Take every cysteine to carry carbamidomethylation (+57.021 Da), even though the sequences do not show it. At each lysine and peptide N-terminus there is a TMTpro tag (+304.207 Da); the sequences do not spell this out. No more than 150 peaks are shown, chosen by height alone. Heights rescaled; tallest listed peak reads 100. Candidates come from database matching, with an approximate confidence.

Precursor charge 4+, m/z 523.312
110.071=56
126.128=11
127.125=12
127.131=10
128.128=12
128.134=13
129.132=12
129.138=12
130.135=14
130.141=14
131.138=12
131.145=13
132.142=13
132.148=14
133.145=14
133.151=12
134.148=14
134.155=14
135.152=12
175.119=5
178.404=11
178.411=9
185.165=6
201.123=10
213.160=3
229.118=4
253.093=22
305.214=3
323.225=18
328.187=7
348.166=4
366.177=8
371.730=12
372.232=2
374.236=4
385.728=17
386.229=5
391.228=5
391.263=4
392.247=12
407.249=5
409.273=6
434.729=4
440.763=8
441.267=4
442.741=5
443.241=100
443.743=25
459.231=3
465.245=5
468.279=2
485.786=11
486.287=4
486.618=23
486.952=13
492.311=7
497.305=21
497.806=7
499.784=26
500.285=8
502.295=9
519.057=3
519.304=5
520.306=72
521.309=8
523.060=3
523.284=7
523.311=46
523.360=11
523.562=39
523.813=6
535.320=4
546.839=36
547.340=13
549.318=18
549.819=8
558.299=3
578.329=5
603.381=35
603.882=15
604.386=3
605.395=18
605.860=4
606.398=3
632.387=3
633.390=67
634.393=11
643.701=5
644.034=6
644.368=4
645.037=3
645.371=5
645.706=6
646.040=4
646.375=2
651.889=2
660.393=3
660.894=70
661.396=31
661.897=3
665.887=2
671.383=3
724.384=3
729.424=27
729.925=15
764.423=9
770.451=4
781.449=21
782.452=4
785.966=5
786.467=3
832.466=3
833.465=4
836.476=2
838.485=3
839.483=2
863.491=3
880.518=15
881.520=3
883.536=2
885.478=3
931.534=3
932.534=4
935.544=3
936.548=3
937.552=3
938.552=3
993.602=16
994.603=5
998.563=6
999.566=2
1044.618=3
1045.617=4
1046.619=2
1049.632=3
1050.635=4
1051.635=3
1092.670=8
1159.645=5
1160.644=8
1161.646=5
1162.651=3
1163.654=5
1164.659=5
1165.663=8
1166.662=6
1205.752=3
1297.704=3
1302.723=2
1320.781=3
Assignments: 443.241: b5 2+, 110.071: imm(H), 523.311: precursor 4+, 523.562: precursor 4+ isotope, 546.839: y7 2+, 603.381: y8 2+, 499.784: b6 2+, 443.743: b5 2+ isotope, 603.882: y8 2+ isotope, 130.135: reporter, 132.148: reporter, 134.148: reporter, 133.145: reporter, 134.155: reporter, 130.141: reporter, 128.134: reporter, 132.142: reporter, 131.145: reporter, 547.340: y7 2+ isotope, 128.128: reporter, 129.132: reporter, 127.125: reporter, 131.138: reporter, 129.138: reporter, 135.152: reporter, 133.151: reporter, 126.128: reporter, 127.131: reporter, 500.285: b6 2+ isotope, 1092.670: y7, 998.563: b6, 523.813: precursor 4+ 2nd isotope, 175.119: y1, 519.304: precursor-NH3 4+ isotope, 434.729: b5-NH3 2+, 1045.617: precursor 2+, 1205.752: y8, 604.386: y8 2+ 2nd isotope, 885.478: b5, 519.057: precursor-NH3 4+, 305.214: whole tag, 999.566: b6 isotope
Match: EHNSILETALAKR (65%)
Precursor neutral mass: 2089.219 Da

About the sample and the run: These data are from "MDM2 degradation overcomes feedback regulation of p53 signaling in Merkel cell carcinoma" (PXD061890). Source species: Homo sapiens. Protein digestion was performed with trypsin. The mass spectrometer used was Orbitrap Fusion Lumos, with HCD as the fragmentation method.